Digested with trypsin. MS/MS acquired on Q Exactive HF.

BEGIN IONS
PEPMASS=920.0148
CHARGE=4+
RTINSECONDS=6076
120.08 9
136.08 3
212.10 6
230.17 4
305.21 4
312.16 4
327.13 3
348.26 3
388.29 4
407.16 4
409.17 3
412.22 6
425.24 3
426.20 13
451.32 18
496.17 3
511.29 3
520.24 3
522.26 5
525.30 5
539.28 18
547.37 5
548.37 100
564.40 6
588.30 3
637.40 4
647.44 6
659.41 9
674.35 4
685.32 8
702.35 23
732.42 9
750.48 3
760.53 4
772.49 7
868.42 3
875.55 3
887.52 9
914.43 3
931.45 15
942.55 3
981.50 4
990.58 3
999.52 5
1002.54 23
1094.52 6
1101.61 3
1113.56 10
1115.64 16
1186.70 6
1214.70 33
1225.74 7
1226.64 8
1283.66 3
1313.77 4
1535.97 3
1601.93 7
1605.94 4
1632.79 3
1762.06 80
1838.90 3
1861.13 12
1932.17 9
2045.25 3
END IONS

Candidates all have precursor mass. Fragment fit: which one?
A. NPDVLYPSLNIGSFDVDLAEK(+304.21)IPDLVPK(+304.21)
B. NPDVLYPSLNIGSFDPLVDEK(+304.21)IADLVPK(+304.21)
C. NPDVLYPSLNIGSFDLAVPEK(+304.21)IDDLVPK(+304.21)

NPDVLYPSLNIGSFDLAVPEK(+304.21)IDDLVPK(+304.21), option C.

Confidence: 99%
What each peak is: [(548.37, "y2"), (1762.06, "y10"), (1002.54, "int PEK(+304.21)IDD"), (702.35, "b6"), (451.32, "y1"), (539.28, "b5"), (426.20, "b4"), (1861.13, "y11"), (1113.56, "b10"), (120.08, "F immonium"), (659.41, "int PEK(+304.21)"), (887.52, "int PEK(+304.21)ID"), (1932.17, "y12"), (1226.64, "b11"), (685.32, "b6-17"), (772.49, "int PEK(+304.21)I"), (412.22, "int PSLN"), (212.10, "b2"), (647.44, "y3"), (522.26, "b5-17"), (999.52, "b9"), (525.30, "int PSLNI"), (981.50, "b9-18"), (407.16, "int GSFD"), (305.21, "cleaved tag"), (312.16, "int PDV"), (674.35, "a6"), (760.53, "y4"), (588.30, "int PDVLY"), (327.13, "b3"), (409.17, "b4-17"), (1535.97, "y8"), (2045.25, "y13"), (875.55, "y5"), (136.08, "Y immonium"), (1283.66, "b12"), (1632.79, "b15"), (425.24, "int PDVL"), (511.29, "a5"), (990.58, "y6"), (868.42, "b8-18")]